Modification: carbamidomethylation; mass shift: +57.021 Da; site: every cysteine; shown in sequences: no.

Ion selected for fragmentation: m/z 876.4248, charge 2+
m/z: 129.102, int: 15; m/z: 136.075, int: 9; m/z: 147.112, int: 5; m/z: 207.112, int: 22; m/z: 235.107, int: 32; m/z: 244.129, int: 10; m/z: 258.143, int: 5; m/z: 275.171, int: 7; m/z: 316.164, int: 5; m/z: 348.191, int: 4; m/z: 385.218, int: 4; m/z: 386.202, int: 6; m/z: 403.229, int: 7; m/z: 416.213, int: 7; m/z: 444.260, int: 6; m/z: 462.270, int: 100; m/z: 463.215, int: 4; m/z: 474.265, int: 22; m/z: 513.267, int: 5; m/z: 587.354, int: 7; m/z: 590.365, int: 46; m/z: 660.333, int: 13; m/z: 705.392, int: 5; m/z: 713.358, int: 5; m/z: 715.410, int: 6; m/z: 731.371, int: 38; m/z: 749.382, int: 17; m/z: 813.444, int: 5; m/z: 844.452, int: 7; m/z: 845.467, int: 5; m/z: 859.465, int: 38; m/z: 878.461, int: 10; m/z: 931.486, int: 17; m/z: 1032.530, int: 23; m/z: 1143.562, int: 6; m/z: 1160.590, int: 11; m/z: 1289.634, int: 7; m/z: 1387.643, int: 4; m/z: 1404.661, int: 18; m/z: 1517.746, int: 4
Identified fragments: 147.112 y1 +K; 275.171 y2 +Q; 403.229 y3 +Q; 474.265 y4 +A; 587.354 y5 +I; 715.410 y6 +Q; 844.452 y7 +E; 931.486 y8 +S; 1032.530 y9 +T; 1160.590 y10 +Q; 1289.634 y11 +E; 1404.661 y12 +D; 1517.746 y13 +I; 235.107 b2 +AY; 348.191 b3 +I; 463.215 b4 +D; 129.102 y1-H2O; 258.143 y2-NH3; 385.218 y3-H2O; 386.202 y3-NH3; 1143.562 y10-NH3; 1387.643 y12-NH3; 207.112 a2; 136.075 Y immonium
Best match: AYIDEQTSEQIAQQK (99%)
Mods: none; Theoretical neutral mass: 1750.8374 Da; Matched intensity: 45%; Bonds covered: 13 of 14

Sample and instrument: Proteolysis was carried out with trypsin. Which instrument and fragmentation? Orbitrap Exploris 480 and HCD.